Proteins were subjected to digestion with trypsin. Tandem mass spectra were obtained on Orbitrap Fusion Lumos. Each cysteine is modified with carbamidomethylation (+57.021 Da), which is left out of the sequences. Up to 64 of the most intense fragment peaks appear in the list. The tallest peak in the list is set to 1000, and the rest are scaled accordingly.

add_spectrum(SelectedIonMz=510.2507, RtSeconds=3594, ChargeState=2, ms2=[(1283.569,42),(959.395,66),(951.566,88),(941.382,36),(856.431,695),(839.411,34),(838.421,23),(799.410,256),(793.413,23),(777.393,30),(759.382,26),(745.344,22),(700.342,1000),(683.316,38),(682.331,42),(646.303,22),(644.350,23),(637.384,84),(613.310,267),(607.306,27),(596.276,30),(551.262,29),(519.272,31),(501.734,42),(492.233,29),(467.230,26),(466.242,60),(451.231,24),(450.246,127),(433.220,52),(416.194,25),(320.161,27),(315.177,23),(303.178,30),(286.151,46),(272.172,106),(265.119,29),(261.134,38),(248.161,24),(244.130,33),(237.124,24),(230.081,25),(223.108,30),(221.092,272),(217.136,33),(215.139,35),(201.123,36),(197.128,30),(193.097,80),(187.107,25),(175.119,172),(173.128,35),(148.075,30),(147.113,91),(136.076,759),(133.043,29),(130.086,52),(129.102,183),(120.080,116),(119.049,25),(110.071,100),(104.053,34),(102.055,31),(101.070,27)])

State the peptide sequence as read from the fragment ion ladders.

The precursor's neutral mass is 1018.487 Da, given m/z 510.2507 and charge 2+.

With water plus a proton (19.018) as the starting point, the y ladder from the C-terminus reads:
y1 175.119: +156.101 = R
y2 303.178: +128.059 = Q
y3 450.246: +147.068 = F
y4 613.310: +163.064 = Y
y5 700.342: +87.032 = S
y6 799.410: +99.068 = V
y7 856.431: +57.021 = G
MH+ exceeds the last y ion by 163.06, corresponding to Y

b ions read from the N-terminal end; the starting point is a proton (1.007):
b2 221.092: +220.085 = a gap, perhaps G + Y
b3 320.161: +99.069 = V

The matching sequence is YGVSYFQR, which has a calculated mass of 1018.487 Da.

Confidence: 0.99
Matched peaks: 101.070 [immonium Q], 120.080 [immonium F], 136.076 [immonium Y], 175.119 [y1], 187.107 [internal VS], 193.097 [a2], 221.092 [b2], 244.130 [internal GVS], 286.151 [y2-NH3], 303.178 [y2], 320.161 [b3], 433.220 [y3-NH3], 450.246 [y3], 501.734 [prec-NH3^2], 613.310 [y4], 682.331 [y5-H2O], 683.316 [y5-NH3], 700.342 [y5], 799.410 [y6], 838.421 [y7-H2O], 839.411 [y7-NH3], 856.431 [y7]